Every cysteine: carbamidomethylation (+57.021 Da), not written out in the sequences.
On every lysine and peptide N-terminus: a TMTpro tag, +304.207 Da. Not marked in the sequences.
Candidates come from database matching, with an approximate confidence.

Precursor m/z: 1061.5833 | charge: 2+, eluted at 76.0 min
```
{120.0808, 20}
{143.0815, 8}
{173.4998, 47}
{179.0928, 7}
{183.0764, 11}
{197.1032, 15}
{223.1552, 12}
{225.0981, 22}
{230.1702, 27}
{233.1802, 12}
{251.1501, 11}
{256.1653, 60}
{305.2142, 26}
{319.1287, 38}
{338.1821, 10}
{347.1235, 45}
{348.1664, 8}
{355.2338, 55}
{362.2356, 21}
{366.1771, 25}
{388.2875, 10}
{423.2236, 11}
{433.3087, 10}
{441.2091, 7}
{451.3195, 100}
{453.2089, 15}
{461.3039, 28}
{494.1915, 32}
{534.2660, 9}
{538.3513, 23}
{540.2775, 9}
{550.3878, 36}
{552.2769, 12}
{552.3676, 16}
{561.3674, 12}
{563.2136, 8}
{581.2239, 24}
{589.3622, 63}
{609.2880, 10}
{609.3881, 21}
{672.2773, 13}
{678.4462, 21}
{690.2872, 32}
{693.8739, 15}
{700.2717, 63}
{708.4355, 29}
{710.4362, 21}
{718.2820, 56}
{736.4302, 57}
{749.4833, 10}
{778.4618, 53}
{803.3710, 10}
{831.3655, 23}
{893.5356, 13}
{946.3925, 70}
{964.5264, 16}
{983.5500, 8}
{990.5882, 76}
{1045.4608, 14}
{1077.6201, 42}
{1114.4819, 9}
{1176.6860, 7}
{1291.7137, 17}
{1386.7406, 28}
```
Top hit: GVQFPPLDGEPETK
Certainty: 0.99
Other contenders: none
Modified residues: only the fixed ones
Monoisotopic mass: 2121.1603 Da
Error: -3.9 ppm
Share of listed intensity explained: 32%
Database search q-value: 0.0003
Measured neutral mass: 2121.152 Da
Order not shown by the fragments: P5-L7, G9-E10, P11-E12
Annotated peaks:
451.32  y1+
589.36  b3+
736.43  b4+
778.46  y4+
708.44  a4+
1386.74  y10+
461.30  b2+
305.21  whole tag
362.24  b1+
120.08  imm(F)
552.37  y2+
964.53  y6+
693.87  y10++
561.37  a3+
423.22  int PPLD
609.29  int PPLDGE
433.31  a2+
540.28  y7++

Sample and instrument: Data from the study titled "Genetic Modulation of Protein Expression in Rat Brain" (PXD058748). The sample was taken from Rattus norvegicus. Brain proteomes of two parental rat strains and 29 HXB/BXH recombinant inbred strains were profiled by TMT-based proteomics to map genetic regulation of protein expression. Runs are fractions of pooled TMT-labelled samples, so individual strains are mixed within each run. Experimental condition: material: whole brain. Digestion was done with trypsin. The instrument was Orbitrap Fusion, and the fragmentation method was HCD.